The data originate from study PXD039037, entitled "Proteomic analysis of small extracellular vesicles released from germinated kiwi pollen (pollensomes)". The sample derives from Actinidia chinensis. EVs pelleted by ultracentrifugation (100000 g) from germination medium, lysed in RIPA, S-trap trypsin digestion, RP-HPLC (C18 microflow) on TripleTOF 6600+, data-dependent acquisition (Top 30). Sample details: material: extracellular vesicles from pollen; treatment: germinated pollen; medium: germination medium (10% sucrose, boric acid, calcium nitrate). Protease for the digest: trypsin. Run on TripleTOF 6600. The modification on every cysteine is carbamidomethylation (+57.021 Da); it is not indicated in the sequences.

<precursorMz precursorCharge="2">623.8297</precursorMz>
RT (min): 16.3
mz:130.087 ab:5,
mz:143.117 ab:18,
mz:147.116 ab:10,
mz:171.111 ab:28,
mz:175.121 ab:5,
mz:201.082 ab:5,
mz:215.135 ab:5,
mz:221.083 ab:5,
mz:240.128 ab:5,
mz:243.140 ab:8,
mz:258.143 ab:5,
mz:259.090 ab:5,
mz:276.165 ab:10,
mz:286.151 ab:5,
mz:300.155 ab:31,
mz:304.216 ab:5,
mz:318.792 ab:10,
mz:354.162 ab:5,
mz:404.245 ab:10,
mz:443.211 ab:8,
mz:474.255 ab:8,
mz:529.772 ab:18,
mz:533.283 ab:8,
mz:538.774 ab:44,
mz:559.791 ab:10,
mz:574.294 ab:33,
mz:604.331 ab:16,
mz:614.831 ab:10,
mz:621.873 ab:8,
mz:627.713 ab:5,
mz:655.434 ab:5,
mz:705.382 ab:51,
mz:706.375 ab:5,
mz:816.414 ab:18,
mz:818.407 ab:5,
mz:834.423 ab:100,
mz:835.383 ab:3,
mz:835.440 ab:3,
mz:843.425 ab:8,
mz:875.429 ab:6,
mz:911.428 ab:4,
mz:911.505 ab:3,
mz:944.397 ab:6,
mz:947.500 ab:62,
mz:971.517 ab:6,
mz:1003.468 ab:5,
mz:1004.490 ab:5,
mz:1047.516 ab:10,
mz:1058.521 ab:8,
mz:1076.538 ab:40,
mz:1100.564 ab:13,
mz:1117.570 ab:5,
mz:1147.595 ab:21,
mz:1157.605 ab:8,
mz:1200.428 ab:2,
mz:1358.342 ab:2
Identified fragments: y1-NH3 = 130.087, a2 = 143.117, b2 = 171.111, y2-H2O = 258.143, b3 = 300.155, y3 = 404.245, AEIE internal = 443.211, y8^2 = 474.255, y9-H2O^2 = 529.772, y4 = 533.283, y9^2 = 538.774, y10^2 = 574.294, y5 = 604.331, parent-H2O^2 = 614.831, y6 = 705.382, y7-H2O = 816.414, y7 = 834.423, b8 = 843.425, y8 = 947.500, b9 = 971.517, y9-H2O = 1058.521, y9 = 1076.538, b10 = 1100.564, y10 = 1147.595
First choice: VAEIETAEKEK
Certainty: 99%
Modifications: none
Elemental formula: C53H91N13O21
Monoisotopic mass: 1245.6452 Da
Mass error: -0.3 ppm
Explained intensity: 76%
Bonds covered: 10 of 10
Neutral mass: 1245.645 Da
Order taken from the database: none